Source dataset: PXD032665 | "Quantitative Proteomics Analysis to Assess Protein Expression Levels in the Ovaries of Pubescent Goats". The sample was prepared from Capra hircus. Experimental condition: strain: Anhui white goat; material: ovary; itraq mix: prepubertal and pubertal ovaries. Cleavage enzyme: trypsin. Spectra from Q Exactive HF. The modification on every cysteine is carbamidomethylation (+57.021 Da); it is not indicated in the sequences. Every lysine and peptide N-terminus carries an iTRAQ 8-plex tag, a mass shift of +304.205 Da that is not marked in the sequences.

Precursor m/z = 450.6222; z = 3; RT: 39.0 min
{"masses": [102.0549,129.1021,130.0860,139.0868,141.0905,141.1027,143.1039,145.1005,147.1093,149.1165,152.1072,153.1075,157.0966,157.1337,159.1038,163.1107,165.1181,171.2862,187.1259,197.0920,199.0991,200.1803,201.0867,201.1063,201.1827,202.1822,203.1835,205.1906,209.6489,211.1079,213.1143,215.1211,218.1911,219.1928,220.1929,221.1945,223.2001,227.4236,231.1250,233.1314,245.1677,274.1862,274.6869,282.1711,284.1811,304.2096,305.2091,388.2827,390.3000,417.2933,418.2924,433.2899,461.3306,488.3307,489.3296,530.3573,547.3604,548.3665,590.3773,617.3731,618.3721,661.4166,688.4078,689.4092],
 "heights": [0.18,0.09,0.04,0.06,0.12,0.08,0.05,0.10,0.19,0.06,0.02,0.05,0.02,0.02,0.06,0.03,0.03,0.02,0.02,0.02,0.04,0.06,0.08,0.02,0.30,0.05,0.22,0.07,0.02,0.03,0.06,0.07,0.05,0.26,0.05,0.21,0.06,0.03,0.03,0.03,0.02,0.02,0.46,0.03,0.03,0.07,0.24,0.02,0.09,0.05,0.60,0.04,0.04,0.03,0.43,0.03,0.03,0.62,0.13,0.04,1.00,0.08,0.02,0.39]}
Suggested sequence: LAEALPK
Probability: 95%
Mods: only the fixed ones; Formula: C48[13C]14H108N14[15N]2O16; Explained intensity: 58%; Backbone bonds with an ion: 5 of 6; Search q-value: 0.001; Order taken from the database: P6-K7
Fragment annotation: 102.0549 Imm-E | 201.0867 AE internal | 274.6869 y2²⁺ | 305.2091 intact tag | 390.3000 a1 | 418.2924 b1 | 461.3306 a2 | 489.3296 b2 | 530.3573 y2-H2O | 548.3665 y2 | 590.3773 a3 | 618.3721 b3 | 661.4166 a4 | 689.4092 b4